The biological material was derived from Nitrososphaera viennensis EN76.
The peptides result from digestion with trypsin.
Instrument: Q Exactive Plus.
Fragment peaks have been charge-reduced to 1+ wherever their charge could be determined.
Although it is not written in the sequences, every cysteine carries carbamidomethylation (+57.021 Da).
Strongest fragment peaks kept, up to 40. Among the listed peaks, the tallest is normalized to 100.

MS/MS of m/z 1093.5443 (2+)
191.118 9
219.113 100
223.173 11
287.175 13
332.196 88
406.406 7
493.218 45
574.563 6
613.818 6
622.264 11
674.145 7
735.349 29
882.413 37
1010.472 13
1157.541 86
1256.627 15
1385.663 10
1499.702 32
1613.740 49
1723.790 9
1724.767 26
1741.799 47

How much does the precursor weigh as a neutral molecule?
Applying (m/z − 1.00728) × 2 yields 2185.074 Da.

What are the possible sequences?
  FAIIQNNEVFQFLESACR | strong, 90%

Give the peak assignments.
219.113 [b2], 332.196 [b3], 1157.541 [y9], 1613.740 [y13], 1741.799 [y14], 493.218 [y4], 882.413 [y7], 1499.702 [y12], 735.349 [y6], 1724.767 [y14-NH3], 1256.627 [y10], 1010.472 [y8], 622.264 [y5], 1385.663 [y11], 1723.790 [y14-H2O], 191.118 [a2]

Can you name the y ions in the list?
y4, y5, y6, y7, y8, y9, y10, y11, y12, y13 and y14.

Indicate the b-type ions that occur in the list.
b2 and b3.

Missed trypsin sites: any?
No, none.

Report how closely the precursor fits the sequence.
m/z (calc) = 1093.5386; error = +5.2 ppm.